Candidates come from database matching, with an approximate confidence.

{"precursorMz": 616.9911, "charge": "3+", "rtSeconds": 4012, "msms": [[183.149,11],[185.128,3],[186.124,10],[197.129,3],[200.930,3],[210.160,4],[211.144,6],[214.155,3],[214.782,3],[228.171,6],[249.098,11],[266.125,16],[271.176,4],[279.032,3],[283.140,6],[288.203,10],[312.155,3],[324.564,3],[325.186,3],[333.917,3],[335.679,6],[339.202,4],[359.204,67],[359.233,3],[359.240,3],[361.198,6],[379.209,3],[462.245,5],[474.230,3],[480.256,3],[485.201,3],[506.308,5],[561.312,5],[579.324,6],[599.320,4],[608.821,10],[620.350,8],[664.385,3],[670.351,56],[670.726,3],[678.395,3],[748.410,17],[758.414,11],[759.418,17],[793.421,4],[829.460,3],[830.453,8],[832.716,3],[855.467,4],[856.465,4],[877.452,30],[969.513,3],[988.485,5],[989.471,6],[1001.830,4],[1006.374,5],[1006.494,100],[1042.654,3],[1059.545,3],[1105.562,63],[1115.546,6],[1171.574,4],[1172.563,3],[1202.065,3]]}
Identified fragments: 359.204 -> y3 | 670.351 -> y6 | 266.125 -> b2 | 249.098 -> b2-17 | 579.324 -> b5 | 335.679 -> y6^2 | 361.198 -> b3-18 | 462.245 -> b4-18 | 561.312 -> b5-18 | 1171.574 -> y11 | 793.421 -> b7 | 856.465 -> y8 M+1 | 855.467 -> y8 | 480.256 -> b4 | 474.230 -> y4 | 379.209 -> b3 | 678.395 -> b6 | 969.513 -> y9 | 312.155 -> internal PVD
Match: HQLTVVDSNGKPVDPSR
How sure: very high
Monoisotopic mass: 1847.9490 Da
Mass error: +1.3 ppm
Explained intensity: 34%
Bond coverage: 11 of 16
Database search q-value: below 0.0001
From protein: L,D-TPase catalytic domain-containing protein (CT1862, Q8KBC7)
Protein positions: 407-423
Probable second peptide in the scan: KVEEQNFAIR, 2+, precursor 617.33. Ions: 228.171 -> b2 | 288.203 -> y2 | 359.240 -> y3 | 506.308 -> y4 | 620.350 -> y5 | 748.410 -> y6 | 877.452 -> y7 | 1006.494 -> y8 | 1059.545 -> b9 | 1105.562 -> y9

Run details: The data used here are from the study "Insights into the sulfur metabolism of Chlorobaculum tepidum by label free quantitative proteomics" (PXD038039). Organism(s): Chlorobaculum tepidum TLS. The sample: material: whole cell lysate; time: 40 hours post incubation. For digestion, trypsin was used. Ions fragmented via HCD.